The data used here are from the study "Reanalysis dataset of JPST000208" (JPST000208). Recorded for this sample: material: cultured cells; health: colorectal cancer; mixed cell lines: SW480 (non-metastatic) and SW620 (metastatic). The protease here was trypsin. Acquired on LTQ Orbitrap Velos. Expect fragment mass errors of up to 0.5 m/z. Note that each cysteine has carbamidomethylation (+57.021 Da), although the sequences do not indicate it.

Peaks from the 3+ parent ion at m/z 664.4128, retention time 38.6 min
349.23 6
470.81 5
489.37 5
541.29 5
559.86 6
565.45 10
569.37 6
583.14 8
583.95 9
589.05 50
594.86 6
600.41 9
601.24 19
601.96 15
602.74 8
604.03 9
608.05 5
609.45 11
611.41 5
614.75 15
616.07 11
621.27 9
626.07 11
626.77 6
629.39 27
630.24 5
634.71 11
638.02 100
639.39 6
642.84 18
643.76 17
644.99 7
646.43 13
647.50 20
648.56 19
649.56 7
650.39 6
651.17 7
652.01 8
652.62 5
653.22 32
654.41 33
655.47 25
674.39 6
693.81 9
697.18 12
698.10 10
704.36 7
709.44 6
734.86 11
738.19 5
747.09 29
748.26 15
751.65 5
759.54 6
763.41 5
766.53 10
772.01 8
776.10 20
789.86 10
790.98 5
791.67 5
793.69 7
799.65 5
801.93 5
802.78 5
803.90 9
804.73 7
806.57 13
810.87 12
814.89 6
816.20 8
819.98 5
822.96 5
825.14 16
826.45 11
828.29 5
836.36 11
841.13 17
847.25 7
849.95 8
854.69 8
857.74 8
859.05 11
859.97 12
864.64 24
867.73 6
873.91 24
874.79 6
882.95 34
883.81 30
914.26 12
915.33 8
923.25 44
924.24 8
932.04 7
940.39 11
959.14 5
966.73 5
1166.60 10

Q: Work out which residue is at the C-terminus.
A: The residue is lysine (K).

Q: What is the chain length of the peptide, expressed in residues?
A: 18 residues.

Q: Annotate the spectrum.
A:
489.37: y4
940.39: y8
803.90: y14++
882.95: y16++
589.05: y16+++
1166.60: b11
583.95: b11++
859.05: b16++
923.25: b17++
864.64: b8-NH3

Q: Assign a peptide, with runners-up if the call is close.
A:
  LLASLVKRLGDKHATLQK - firm

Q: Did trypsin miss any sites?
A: 3 (after K7, R8 and K12).

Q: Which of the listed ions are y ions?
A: y4, y8, y14 and y16.

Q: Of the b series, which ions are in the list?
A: b11, b16 and b17.

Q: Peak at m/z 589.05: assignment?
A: m/z 589.05 is labelled y16+++, which refers to the last 16 residues (ASLVKRLGDKHATLQK), charge 3+.